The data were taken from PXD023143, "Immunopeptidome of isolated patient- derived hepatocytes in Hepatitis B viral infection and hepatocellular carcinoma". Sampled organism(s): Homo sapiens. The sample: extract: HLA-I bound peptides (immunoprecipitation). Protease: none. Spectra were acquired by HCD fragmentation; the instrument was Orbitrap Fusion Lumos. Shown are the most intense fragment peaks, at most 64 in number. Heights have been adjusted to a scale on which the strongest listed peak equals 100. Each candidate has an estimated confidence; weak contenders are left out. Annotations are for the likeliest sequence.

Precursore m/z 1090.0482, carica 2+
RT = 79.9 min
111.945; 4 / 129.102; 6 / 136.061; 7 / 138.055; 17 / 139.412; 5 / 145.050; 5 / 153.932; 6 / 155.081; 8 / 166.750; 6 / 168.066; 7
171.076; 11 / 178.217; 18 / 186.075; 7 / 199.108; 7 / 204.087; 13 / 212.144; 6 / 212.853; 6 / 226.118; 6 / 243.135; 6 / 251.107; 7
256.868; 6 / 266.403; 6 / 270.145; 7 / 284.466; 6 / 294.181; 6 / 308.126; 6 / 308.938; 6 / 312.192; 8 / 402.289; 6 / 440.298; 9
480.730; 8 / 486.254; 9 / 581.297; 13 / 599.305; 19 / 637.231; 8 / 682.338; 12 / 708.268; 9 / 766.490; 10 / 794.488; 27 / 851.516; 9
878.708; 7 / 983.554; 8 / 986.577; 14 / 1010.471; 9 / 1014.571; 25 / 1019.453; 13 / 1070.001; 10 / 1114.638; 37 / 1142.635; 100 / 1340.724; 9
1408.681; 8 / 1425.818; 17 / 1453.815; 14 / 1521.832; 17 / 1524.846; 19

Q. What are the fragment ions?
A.
251.107: y2 +TM
308.126: y3 +G
440.298: b4
794.488: b8
851.516: b9 +G
1014.571: b10 +Y
1142.635: b11 +Q
1340.724: b13 +PT
1453.815: b14 +L
1524.846: b15 +A
637.231: y6-H2O
708.268: y7-H2O
1019.453: y10-H2O
766.490: a8
986.577: a10
1114.638: a11
1425.818: a14
294.181: PTL-H2O internal
312.192: PTL internal
599.305: PTLATD internal

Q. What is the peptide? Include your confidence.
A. LGRIPSAVGYQPTLATDMGTM
Certainty: 99%

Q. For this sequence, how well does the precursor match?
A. theoretical_mz=1090.0479; error=+0.2 ppm.

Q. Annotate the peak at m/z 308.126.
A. The peak at m/z 308.126 comes from y3, that is, the last 3 residues (GTM), charge 1+.

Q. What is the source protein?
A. ATP synthase F(1) complex subunit beta, mitochondrial (ATP5F1B, P06576), residues 322 to 342.